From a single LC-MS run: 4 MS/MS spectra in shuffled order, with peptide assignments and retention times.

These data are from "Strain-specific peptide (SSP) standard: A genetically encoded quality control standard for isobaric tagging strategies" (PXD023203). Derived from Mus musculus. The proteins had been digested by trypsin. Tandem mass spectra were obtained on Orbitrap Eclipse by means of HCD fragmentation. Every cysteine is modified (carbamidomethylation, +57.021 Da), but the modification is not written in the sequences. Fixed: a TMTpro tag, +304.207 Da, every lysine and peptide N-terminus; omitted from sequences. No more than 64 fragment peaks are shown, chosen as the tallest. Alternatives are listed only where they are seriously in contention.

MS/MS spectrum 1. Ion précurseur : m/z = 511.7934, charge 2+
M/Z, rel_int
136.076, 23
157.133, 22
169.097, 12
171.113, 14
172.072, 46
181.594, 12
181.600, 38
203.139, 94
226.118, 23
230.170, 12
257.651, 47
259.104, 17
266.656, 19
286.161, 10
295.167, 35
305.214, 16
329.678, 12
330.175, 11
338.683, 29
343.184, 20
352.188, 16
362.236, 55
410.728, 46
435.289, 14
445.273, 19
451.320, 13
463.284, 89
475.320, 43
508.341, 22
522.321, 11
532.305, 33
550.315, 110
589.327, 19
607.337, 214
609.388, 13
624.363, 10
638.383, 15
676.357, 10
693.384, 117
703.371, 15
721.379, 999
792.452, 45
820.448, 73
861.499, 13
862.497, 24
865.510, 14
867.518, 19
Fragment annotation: y2 203.139 | b1 362.236 | b2 463.284 | b3 550.315 | b4 607.337 | b5 721.379 | b6 820.448 | b2-H2O 445.273 | b3-H2O 532.305 | b4-H2O 589.327 | b5-H2O 703.371 | a2 435.289 | a3 522.321 | a5 693.384 | a6 792.452 | internal-VA 171.113 | internal-GN 172.072 | internal-SGN 259.104 | cleaved tag 305.214
Top candidate: GTSGNVAL [99%]
RT: 36.6 min

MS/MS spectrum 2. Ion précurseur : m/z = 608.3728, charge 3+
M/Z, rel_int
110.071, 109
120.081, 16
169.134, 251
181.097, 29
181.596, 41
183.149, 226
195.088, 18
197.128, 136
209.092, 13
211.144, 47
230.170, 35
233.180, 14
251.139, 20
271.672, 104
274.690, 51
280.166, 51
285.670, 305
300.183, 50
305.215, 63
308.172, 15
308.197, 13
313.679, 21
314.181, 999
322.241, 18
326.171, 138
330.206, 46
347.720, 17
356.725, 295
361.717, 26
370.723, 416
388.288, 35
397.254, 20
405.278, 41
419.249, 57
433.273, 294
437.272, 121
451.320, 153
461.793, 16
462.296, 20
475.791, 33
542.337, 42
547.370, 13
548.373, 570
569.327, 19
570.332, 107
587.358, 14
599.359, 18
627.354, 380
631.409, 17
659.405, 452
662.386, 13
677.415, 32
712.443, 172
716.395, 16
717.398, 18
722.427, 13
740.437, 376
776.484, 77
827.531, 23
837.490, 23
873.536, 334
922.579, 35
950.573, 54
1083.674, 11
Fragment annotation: y1 451.320 | y2 548.373 | y2(2+) 274.690 | y3 677.415 | y4 776.484 | y5 873.536 | y5(2+) 437.272 | y7 1083.674 | y7(2+) 542.337 | b1 433.273 | b2 570.332 | b2(2+) 285.670 | b3 627.354 | b3(2+) 314.181 | b4 740.437 | b4(2+) 370.723 | b5 837.490 | b5(2+) 419.249 | b6 950.573 | b6(2+) 475.791 | y3-H2O 659.405 | y3-H2O(2+) 330.206 | b4-H2O 722.427 | b4-H2O(2+) 361.717 | a1 405.278 | a3 599.359 | a4 712.443 | a6 922.579 | internal-PV-CO 169.134 | internal-IP-CO 183.149 | internal-HG 195.088 | internal-PV 197.128 | internal-IP 211.144 | internal-HGI 308.172 | internal-PIP 308.197 | internal-PVT[Formyl] 326.171 | imm H 110.071 | cleaved tag 305.215
Top candidate: QHGIPIPVT[Formyl]PK [90%]
RT: 81.9 min

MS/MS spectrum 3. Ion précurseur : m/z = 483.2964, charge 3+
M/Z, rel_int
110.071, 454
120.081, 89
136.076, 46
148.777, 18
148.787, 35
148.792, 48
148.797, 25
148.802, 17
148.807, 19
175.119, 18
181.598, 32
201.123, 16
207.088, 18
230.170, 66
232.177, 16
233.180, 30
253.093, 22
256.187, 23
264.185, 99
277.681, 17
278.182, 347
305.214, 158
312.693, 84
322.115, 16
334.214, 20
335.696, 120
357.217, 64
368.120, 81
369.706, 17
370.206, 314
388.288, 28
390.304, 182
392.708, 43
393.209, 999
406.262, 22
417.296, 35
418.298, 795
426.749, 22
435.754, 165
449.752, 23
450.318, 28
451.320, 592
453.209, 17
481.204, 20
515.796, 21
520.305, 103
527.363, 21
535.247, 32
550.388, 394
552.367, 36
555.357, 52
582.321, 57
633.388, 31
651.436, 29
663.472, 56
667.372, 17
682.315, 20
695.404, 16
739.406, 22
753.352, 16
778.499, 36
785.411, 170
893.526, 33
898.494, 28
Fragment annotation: y1 451.320 | y2 550.388 | y3 663.472 | y4 778.499 | y5 893.526 | y6(2+) 515.796 | b1 418.298 | b2 555.357 | b2(2+) 278.182 | b3(2+) 335.696 | b4 785.411 | b4(2+) 393.209 | b5 898.494 | b5(2+) 449.752 | a1 390.304 | a2 527.363 | internal-HS[Formyl] 253.093 | internal-HS[Formyl]D 368.120 | internal-HS[Formyl]DI 481.204 | imm H 110.071 | cleaved tag 305.214
Top candidate: IHS[Formyl]DIVK [90%]
RT: 52.1 min

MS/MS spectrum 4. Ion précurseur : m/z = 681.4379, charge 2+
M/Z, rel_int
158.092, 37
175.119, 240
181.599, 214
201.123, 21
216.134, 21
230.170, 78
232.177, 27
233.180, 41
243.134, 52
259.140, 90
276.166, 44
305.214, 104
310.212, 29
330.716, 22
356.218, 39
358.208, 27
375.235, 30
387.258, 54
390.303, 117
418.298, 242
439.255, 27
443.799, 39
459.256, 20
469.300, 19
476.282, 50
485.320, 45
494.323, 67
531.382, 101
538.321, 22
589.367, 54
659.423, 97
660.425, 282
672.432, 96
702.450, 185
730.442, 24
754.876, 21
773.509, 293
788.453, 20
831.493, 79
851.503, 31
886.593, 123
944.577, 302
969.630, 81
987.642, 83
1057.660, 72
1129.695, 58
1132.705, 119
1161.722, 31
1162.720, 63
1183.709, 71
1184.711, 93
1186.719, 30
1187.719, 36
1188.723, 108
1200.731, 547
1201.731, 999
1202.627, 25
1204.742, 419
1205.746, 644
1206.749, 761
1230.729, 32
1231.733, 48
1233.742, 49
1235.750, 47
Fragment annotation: y1 175.119 | y2 276.166 | y3 375.235 | y4 476.282 | y5 589.367 | y6 702.450 | y7 831.493 | y8 944.577 | b1 418.298 | b2 531.382 | b3 660.425 | b4 773.509 | b5 886.593 | b6 987.642 | y1-NH3 158.092 | y2-NH3 259.140 | y3-NH3 358.208 | y4-NH3 459.256 | b6-H2O 969.630 | a1 390.303 | parent-H2O(2+) 672.432 | internal-LEL 356.218 | internal-LELL 469.300 | cleaved tag 305.214
Top candidate: ILELLTVTR [99%]
RT: 85.9 min